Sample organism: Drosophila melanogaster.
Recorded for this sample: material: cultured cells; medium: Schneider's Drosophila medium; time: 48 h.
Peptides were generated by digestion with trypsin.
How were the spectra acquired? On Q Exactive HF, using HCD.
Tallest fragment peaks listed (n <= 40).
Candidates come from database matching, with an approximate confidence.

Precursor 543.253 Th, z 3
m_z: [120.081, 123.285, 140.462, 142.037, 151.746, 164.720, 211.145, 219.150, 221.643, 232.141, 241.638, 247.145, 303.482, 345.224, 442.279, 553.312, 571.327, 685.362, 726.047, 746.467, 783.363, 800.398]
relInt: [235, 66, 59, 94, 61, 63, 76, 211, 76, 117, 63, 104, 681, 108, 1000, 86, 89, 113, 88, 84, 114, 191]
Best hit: VFFDM[+15.9949]TADNEPLGR - 99%
Backbone bonds with an ion: 7 of 13 | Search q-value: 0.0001 | Species: Drosophila melanogaster | Measured neutral mass: 1626.737 Da | Stretches of unproven order: V1-F2, F3-A7, G13-R14
Interpreted peaks:
- immonium F, 120.08
- internal-PL, 211.15
- a2, 219.15
- y4(2+), 221.64
- y2, 232.14
- b2, 247.15
- y3, 345.22
- y4, 442.28
- y5-H2O, 553.31
- y5, 571.33
- y6, 685.36
- y7-NH3, 783.36
- y7, 800.40